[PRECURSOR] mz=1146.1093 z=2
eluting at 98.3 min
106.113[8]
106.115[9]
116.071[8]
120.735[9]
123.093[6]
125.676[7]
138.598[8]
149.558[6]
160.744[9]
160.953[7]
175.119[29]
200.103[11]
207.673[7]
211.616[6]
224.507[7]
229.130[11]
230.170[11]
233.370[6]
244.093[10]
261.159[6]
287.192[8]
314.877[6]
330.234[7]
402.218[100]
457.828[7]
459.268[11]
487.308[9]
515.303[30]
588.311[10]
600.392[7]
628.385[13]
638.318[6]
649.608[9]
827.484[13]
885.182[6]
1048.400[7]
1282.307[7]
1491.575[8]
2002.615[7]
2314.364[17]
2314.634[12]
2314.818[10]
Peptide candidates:
1) [+229.1629]-GDLIAQFIEITGTDENVAR (confidence 90%)
Calculated monoisotopic mass: 2290.2008 Da
Intensity explained: 57%
Backbone bonds with an ion: 8 of 18
Neutral mass: 2290.204 Da
Residues whose order the peaks leave open: A5-Q6, F7-D14, N16-A18
Matched peaks: 175.12 y1 | 459.27 y4 | 588.31 y5 | 287.19 b1 | 402.22 b2 | 515.30 b3 | 628.39 b4 | 827.48 b6 | 229.13 y2-NH3 | 487.31 a3 | 600.39 a4 | 200.10 internal-AQ | 244.09 internal-EN | 261.16 internal-FI | 230.17 tag ion

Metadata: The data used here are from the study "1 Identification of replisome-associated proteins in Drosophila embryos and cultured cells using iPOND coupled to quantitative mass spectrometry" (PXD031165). Organism of origin: Drosophila melanogaster. Enzyme used for proteolysis: trypsin. Frag. method: HCD.